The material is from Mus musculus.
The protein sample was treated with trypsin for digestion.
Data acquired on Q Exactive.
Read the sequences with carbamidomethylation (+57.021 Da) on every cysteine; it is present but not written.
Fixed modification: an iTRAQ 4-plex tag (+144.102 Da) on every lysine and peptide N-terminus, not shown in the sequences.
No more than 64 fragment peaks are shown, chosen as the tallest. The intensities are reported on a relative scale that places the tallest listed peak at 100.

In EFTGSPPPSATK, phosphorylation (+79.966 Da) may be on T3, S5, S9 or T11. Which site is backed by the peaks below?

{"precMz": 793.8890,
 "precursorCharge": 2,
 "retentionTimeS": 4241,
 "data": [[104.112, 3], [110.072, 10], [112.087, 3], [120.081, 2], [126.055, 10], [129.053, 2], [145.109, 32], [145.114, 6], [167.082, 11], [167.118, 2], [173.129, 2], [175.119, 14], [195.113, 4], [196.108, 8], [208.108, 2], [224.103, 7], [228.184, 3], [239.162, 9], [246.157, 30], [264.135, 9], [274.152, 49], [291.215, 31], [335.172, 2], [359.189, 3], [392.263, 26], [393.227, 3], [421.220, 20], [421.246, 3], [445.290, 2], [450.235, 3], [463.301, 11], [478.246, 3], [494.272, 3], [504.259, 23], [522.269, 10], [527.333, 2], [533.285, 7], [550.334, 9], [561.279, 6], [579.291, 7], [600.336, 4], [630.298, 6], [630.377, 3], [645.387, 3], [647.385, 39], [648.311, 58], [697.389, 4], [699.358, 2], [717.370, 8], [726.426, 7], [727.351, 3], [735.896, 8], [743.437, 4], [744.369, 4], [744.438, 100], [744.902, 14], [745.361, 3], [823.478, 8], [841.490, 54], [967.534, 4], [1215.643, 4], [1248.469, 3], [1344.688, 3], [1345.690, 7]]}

The site is S5, that is, EFTGS(+79.97)PPPSATK. b3 at 522.269 and b4 at 579.291 can be explained by S5 but not by T3. When tested against y5 at 647.385, y6 at 744.438 and y7 at 841.490, the placement at S5 holds and the placement at S9 does not. S5, not T11, is consistent with y5 at 647.385, y6 at 744.438 and y7 at 841.490.

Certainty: 0.99
Ion assignments: y1 = 291.215 | y2 = 392.263 | y3 = 463.301 | y4 = 550.334 | y5 = 647.385 | y6 = 744.438 | y7 = 841.490 | y7 2+ = 421.246 | b1 = 274.152 | b2 = 421.220 | b3 = 522.269 | b4 = 579.291 | y3-H2O = 445.290 | y6-H2O = 726.426 | y7-H2O = 823.478 | y9-H3PO4 = 967.534 | y11-H3PO4 = 1215.643 | b3-H2O = 504.259 | b4-H2O = 561.279 | b5-H3PO4 = 648.311 | b6-H3PO4 = 745.361 | a1 = 246.157 | a2 = 393.227 | a3 = 494.272 | precursor-H3PO4 2+ = 744.902 | internal-PP-CO = 167.118 | internal-PP = 195.113 | internal-PPPSA = 450.235 | Imm-F = 120.081 | intact tag = 145.109